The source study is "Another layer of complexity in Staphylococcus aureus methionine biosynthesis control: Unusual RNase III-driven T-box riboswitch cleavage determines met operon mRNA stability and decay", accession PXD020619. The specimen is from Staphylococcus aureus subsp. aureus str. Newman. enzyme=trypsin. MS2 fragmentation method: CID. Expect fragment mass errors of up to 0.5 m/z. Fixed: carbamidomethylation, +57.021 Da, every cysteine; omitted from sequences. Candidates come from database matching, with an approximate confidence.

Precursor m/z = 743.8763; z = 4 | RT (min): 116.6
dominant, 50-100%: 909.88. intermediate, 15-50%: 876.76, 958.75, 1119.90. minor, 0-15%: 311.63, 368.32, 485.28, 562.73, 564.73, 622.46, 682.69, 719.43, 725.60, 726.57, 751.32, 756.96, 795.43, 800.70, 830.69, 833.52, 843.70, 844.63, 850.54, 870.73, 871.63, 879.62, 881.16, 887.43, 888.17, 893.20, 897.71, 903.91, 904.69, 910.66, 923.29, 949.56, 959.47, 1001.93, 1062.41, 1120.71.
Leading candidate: VFVEDDRLTLVSLNKDYDDLHFYR
Certainty: confident
Other contenders: none
PTMs: none; Theoretical neutral mass: 2971.4716 Da; Error: +1.5 ppm; Intensity explained: 58%; Protein: Phage cI-like repressor (NWMN_1921, A0A0H3KDZ7); Taxon: Staphylococcus aureus
Peaks accounted for: 485.28 y_3, 311.63 y_4++, 368.32 y_5++, 850.54 y_6, 564.73 y_8++, 843.70 y_13++, 893.20 y_14++, 949.56 y_15++, 795.43 y_19+++, 876.76 y_21+++, 909.88 y_22+++, 958.75 y_23+++, 1119.90 b_19++